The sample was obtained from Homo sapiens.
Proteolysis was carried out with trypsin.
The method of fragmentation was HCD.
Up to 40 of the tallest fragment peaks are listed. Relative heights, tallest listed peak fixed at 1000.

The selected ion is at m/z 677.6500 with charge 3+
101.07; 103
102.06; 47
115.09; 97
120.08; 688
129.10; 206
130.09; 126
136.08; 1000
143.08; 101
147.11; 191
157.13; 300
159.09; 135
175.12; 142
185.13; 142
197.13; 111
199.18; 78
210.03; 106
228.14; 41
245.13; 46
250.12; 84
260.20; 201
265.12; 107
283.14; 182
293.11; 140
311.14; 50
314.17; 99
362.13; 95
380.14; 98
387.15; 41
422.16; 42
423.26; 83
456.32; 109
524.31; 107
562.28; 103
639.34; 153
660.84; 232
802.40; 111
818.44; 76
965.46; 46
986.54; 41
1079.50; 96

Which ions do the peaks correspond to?
147.11 → y1 +K
260.20 → y2 +I
423.26 → y3 +Y
524.31 → y4 +T
639.34 → y5 +D
802.40 → y6 +Y
965.46 → y7 +Y
1079.50 → y8 +N
143.08 → b2 +AA
129.10 → y1-H2O
130.09 → y1-NH3
115.09 → a2
228.14 → int IN
265.12 → int TY
283.14 → int FY-CO
293.11 → int YE
311.14 → int FY
362.13 → int YDT-H2O
380.14 → int YDT
387.15 → int EEQ
101.07 → immonium Q
102.06 → immonium E
120.08 → immonium F
136.08 → immonium Y

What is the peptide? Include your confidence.
* AAFYEEQINYYDTYIK, 99%

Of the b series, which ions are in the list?
b2.

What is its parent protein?
Ras GTPase-activating-like protein IQGAP2 (IQGAP2, Q13576), residues 1432 to 1447.

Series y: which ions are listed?
y1, y2, y3, y4, y5, y6, y7 and y8.

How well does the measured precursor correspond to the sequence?
The theoretical value, m/z 677.6509, yields a relative error of -1.4 ppm.